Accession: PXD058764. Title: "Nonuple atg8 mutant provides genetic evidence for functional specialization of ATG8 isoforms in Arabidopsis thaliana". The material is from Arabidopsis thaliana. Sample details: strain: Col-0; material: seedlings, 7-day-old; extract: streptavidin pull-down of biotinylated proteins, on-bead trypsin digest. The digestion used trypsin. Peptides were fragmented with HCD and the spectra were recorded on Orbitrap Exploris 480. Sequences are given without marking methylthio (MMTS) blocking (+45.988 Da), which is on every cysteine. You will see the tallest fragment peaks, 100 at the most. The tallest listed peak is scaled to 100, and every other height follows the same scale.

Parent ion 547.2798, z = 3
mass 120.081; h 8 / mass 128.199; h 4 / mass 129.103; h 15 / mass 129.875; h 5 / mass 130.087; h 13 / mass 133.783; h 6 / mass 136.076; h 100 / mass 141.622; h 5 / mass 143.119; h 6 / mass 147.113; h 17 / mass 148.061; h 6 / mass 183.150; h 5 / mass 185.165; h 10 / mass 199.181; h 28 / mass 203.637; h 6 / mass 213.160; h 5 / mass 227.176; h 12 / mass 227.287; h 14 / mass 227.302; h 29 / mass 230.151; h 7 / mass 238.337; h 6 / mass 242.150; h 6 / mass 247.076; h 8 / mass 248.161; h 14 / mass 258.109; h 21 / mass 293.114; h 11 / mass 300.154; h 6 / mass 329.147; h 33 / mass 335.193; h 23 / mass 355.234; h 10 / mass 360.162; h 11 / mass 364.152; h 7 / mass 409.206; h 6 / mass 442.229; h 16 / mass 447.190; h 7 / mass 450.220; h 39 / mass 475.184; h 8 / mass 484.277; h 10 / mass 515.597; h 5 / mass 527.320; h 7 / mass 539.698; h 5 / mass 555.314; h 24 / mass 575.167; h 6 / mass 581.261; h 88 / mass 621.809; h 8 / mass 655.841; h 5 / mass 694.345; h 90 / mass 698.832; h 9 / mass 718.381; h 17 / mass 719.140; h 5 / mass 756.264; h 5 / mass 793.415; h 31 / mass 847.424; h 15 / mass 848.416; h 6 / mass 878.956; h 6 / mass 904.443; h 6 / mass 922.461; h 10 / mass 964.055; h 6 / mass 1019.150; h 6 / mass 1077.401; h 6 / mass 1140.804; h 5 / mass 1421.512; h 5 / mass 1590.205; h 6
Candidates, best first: {"LIQEAYEVLMDSTK": "confident, 99%"}
Mods: none | Error: +0.1 ppm | Intensity explained: 77% | Cleavages seen: 12 of 13 | Precursor neutral mass: 1638.818 Da
Annotation: y_1 147.113, y_2 248.161, y_3 335.193, y_4 450.220, y_5 581.261, y_6 694.345, y_7 793.415, y_8 922.461, b_2 227.176, b_3 355.234, b_4 484.277, b_5 555.314, b_6 718.381, b_7 847.424, y_1-H2O 129.103, y_1-NH3 130.087, y_2-H2O 230.151, y_8-H2O 904.443, a_2 199.181, a_5 527.320, int. VL-CO 185.165, int. VL 213.160, int. IQ 242.150, int. MD 247.076, int. QE 258.109, int. YE 293.114, int. QEA 329.147, int. LMD 360.162, int. EAY 364.152, int. IQEA 442.229, int. LMDS 447.190, Imm-Y 136.076